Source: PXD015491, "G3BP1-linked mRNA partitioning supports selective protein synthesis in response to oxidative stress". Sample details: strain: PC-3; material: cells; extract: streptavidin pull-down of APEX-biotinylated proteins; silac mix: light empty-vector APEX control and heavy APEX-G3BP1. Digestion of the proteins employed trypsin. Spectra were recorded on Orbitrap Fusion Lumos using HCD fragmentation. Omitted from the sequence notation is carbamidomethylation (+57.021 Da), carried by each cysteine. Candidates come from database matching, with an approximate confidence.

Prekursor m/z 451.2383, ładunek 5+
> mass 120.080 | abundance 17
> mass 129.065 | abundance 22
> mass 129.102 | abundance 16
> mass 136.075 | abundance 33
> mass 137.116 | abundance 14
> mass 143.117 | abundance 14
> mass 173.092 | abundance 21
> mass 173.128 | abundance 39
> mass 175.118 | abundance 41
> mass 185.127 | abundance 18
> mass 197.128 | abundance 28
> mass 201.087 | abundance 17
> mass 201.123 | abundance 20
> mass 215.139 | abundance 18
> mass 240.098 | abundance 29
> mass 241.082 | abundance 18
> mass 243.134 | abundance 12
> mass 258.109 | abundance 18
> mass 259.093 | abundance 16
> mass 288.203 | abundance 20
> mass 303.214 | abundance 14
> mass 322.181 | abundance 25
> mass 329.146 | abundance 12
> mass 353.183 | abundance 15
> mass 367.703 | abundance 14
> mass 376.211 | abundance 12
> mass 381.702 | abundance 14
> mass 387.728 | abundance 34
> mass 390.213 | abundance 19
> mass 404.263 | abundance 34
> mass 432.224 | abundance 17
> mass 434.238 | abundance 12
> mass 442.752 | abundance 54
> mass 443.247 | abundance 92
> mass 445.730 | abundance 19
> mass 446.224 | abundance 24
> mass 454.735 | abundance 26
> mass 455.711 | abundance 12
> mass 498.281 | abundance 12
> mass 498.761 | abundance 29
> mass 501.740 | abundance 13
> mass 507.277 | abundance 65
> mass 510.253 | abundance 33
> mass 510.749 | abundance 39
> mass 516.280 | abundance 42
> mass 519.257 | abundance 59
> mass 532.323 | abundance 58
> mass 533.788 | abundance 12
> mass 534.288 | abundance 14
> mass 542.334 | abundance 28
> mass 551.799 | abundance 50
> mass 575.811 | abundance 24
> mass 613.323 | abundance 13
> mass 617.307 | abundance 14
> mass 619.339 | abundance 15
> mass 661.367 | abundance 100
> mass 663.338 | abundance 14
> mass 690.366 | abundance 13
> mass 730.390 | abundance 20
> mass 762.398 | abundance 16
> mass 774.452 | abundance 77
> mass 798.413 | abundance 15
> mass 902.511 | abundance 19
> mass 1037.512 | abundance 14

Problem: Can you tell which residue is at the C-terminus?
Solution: Arginine, written R.

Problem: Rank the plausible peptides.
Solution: QKHSQAVEELAEQLEQTKR
Assignment confidence: firm, 99%
Other possibilities: none found

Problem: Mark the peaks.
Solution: 175.12 -> y1 | 303.21 -> y2 | 404.26 -> y3 | 532.32 -> y4 | 661.37 -> y5 | 774.45 -> y6 | 387.73 -> y6(2+) | 902.51 -> y7 | 516.28 -> y8(2+) | 551.80 -> y9(2+) | 390.21 -> b7(2+) | 454.74 -> b8(2+) | 1037.51 -> b9 | 519.26 -> b9(2+) | 322.18 -> y5-18(2+) | 442.75 -> y7-18(2+) | 443.25 -> y7-17(2+) | 507.28 -> y8-18(2+) | 120.08 -> b2-18(2+) | 376.21 -> b3-18 | 762.40 -> b7-17 | 381.70 -> b7-17(2+) | 445.73 -> b8-18(2+) | 446.22 -> b8-17(2+) | 510.25 -> b9-18(2+) | 510.75 -> b9-17(2+) | 173.09 -> int(AE-28) | 201.09 -> int(AE) | 215.14 -> int(EL-28) | 240.10 -> int(EQ-18) | 241.08 -> int(EE-18) | 243.13 -> int(EL) | 258.11 -> int(EQ) | 259.09 -> int(EE) | 329.15 -> int(AEQ)

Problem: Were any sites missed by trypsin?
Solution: 2: after K2 and K18.